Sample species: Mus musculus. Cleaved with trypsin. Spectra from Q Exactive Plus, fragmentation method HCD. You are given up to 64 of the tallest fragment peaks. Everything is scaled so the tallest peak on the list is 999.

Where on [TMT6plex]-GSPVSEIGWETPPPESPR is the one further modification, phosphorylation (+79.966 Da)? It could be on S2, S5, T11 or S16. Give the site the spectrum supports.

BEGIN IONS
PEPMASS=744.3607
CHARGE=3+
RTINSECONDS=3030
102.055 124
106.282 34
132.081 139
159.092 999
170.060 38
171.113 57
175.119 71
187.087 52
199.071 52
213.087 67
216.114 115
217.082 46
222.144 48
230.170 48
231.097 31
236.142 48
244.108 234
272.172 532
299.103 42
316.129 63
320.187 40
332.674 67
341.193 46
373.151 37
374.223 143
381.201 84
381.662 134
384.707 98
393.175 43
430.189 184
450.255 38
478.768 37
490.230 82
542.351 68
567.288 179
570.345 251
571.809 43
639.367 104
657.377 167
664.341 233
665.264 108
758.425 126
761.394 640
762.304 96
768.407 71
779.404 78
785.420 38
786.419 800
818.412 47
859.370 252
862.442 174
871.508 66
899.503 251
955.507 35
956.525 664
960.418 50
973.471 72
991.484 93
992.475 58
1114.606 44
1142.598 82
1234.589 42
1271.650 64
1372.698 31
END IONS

The observation of y6++ at 381.662, y7++ at 430.189 and y7 at 859.370 is consistent with S16 and inconsistent with T11. Putting the modification on S16 matches b6 at 786.419, y7 at 859.370 and b8 at 956.525; putting it on S5 does not. A fit to b6 at 786.419, y7 at 859.370 and b8 at 956.525 is obtained with S16 and not with S2. S16 bears the modification, and the peptide is [TMT6plex]-GSPVSEIGWETPPPES[Phospho]PR.

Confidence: high, 99%
Assigned peaks:
102.055 imm E
159.092 imm W
171.113 int(IG)
175.119 y1
199.071 int(SE-H2O)
213.087 int(ET-H2O)
216.114 int(GW-CO)
217.082 int(SE)
230.170 intact tag
231.097 int(ET)
244.108 int(GW)
272.172 y2
316.129 int(WE)
332.674 y6-H3PO4++
341.193 y3-H3PO4
373.151 y6-NH3++
374.223 b2
381.201 y7-H3PO4++
381.662 y6++
430.189 y7++
542.351 a4
567.288 y5-H3PO4
570.345 b4
639.367 b5-H2O
657.377 b5
664.341 y6-H3PO4
665.264 y5
758.425 a6
761.394 y7-H3PO4
768.407 b6-H2O
786.419 b6
859.370 y7
862.442 y8-H3PO4
871.508 a7
899.503 b7
956.525 b8
960.418 y8
991.484 y9-H3PO4
1114.606 a9
1142.598 b9
1234.589 y11-H3PO4
1271.650 b10
1372.698 b11